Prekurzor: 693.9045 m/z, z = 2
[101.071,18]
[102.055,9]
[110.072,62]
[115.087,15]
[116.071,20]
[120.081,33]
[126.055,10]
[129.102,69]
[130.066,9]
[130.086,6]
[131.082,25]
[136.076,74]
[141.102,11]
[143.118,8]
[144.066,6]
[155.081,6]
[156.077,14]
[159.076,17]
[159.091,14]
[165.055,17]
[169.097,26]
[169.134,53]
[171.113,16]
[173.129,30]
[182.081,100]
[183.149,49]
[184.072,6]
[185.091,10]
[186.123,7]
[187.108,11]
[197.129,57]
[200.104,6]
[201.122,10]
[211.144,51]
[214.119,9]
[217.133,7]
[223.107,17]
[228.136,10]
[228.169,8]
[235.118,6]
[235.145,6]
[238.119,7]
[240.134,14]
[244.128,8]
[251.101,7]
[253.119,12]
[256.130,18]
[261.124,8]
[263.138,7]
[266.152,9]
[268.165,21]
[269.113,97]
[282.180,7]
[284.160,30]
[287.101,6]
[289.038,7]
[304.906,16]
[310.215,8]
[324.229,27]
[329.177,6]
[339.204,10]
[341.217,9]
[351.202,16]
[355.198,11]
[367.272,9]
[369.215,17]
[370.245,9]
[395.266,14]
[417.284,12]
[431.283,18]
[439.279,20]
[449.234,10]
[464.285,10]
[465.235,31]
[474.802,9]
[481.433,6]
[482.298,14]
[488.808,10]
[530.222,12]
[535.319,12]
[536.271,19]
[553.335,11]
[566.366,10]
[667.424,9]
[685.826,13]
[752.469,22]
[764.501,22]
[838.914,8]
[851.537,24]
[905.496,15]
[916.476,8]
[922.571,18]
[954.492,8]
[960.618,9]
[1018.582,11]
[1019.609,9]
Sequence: SAPLLAKAVAPVSY [very high]
Modified residues: none
Calculated mass: 1385.7919 Da
Precursor error: +1.9 ppm
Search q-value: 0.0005
From protein: Cuticle protein (HERILL_LOCUS7061, A0A7R8YVU3)
Precursor neutral mass: 1385.794 Da
Fragment ions:
y1	182.081
y2	269.113
y4	465.235
y5	536.271
b2	159.076
b3	256.130
b4	369.215
b5	482.298
b6	553.335
b7^2	341.217
b8	752.469
b9	851.537
b10	922.571
y2-H2O	251.101
b3-H2O	238.119
b4-H2O	351.202
b5-H2O	464.285
b6-H2O	535.319
a2	131.082
a3	228.136
internal-PVS-H2O	266.152
internal-VAP	268.165
internal-APL	282.180
internal-PVS	284.160
internal-PLL	324.229
internal-AVAP	339.204
internal-APVS	355.198
internal-AKAV	370.245
internal-APLL	395.266
imm Y	136.076

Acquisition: Material from Hermetia illucens was analysed. These peptides were analyzed without prior protease digestion. The mass spectrometer used was Q Exactive HF-X, with HCD as the fragmentation method.